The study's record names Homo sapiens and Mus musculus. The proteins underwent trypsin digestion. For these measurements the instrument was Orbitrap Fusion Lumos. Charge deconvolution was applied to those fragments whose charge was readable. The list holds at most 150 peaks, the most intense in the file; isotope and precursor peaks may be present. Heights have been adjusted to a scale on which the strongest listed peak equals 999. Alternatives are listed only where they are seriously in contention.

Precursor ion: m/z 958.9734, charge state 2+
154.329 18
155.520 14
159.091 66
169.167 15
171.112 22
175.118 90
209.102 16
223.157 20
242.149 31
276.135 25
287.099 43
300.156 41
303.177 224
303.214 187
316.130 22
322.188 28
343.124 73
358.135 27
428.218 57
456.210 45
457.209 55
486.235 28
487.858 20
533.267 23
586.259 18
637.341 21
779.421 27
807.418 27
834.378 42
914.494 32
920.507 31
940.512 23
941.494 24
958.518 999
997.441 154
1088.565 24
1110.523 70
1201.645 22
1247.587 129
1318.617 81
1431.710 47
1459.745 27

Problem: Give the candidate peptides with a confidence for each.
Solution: GLEWLAHIYWDDDKR [0.90]

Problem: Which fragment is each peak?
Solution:
y2	303.214
y7	997.441
y9	1247.587
y1	175.118
y10	1318.617
y8	1110.523
immonium W	159.091
y11	1431.710
y6	834.378
b3	300.156
b8	920.507
b4	486.235
internal LAH	322.188
b7	807.418
a7	779.421
y4	533.267
internal EW	316.130
b2	171.112
internal AH	209.102

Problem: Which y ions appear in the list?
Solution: y1, y2, y4, y6, y7, y8, y9, y10 and y11.